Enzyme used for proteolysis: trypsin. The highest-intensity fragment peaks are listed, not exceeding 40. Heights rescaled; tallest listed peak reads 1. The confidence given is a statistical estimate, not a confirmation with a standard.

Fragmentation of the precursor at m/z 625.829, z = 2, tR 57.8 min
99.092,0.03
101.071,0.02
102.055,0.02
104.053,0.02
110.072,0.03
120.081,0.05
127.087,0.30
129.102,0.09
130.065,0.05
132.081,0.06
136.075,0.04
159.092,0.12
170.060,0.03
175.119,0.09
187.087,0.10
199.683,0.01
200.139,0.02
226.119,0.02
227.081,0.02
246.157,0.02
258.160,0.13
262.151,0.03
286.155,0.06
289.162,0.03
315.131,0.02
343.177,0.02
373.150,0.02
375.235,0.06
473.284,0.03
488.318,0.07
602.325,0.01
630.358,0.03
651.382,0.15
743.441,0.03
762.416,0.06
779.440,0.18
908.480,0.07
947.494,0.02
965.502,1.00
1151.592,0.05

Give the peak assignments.
175.119 [y1 +R]; 262.151 [y2 +S]; 375.235 [y3 +L]; 488.318 [y4 +L]; 651.382 [y5 +Y]; 779.440 [y6 +Q]; 908.480 [y7 +E]; 965.502 [y8 +G]; 1151.592 [y9 +W]; 286.155 [b2 +VW]; 343.177 [b3 +G]; 762.416 [y6-NH3]; 947.494 [y8-H2O]; 258.160 [a2]; 315.131 [internal-GEQ]; 373.150 [internal-WGE]; 101.071 [Q immonium]; 102.055 [E immonium]; 136.075 [Y immonium]; 159.092 [W immonium]

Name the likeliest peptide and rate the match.
VWGEQYLLSR, 99%

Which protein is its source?
Protein CASC3 (A0A5K4F2I5), residues 2637 to 2646 (other genes whose proteins hold it: 1).

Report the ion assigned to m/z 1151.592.
m/z 1151.592 is assigned as y9, that is, the last 9 residues (WGEQYLLSR), charge 1+.

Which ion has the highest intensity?
m/z 965.502 corresponds to y8, i.e. the last 8 residues (GEQYLLSR), charge 1+.

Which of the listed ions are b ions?
b2 and b3.